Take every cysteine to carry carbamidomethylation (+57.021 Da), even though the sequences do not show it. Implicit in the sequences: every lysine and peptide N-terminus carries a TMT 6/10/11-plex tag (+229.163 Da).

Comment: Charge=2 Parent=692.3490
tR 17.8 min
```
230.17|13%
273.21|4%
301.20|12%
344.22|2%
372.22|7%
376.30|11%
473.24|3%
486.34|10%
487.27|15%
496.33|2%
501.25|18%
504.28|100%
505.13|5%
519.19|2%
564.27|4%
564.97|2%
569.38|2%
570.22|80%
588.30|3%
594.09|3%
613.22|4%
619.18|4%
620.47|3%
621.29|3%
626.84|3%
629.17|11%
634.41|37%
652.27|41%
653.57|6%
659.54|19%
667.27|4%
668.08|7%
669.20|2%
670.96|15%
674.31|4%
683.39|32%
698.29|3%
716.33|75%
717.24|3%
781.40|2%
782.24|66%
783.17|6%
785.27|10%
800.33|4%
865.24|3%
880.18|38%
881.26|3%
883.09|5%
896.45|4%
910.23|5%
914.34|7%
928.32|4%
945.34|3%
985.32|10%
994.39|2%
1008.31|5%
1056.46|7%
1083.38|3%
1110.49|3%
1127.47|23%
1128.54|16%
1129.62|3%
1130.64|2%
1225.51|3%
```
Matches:
#1 AAES(+79.97)PDQK - 99%
Modifications: phosphorylation on S4
Chemical formula: C50[13C]8H97N12[15N]2O22P
Bond coverage: 7 of 7
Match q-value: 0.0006
Source protein: Monocarboxylate transporter 1 (SLC16A1, P53985)
Residues: 480-487
Neutral mass: 1382.683 Da
Marked peaks:
- y1, 376.30
- y2, 504.28
- y3, 619.18
- y4, 716.33
- y7, 1083.38
- b1, 301.20
- b2, 372.22
- b3, 501.25
- b6, 880.18
- b7, 1008.31
- y2-H2O, 486.34
- y2-NH3, 487.27
- y4-H2O, 698.29
- y5-H3PO4, 785.27
- y6-H3PO4, 914.34
- y6-H2O, 994.39
- b4-H3PO4, 570.22
- b5-H3PO4, 667.27
- b6-H3PO4, 782.24
- a1, 273.21
- a2, 344.22
- a3, 473.24
- precursor-H2O^2, 683.39
- y2 13C, 505.13
- y4 13C, 717.24
- b6-H3PO4 13C, 783.17
- b6 13C, 881.26

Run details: Origin (species): Homo sapiens. Sample conditions: strain: HEK293T; material: cells; extract: phosphopeptide enrichment (Fe-NTA); fraction: 1. The proteins were cleaved with trypsin. Mass spectrometer: Orbitrap Fusion Lumos. Fragmentation method: CID. Fragment masses are of low resolution, good to about 0.5 m/z.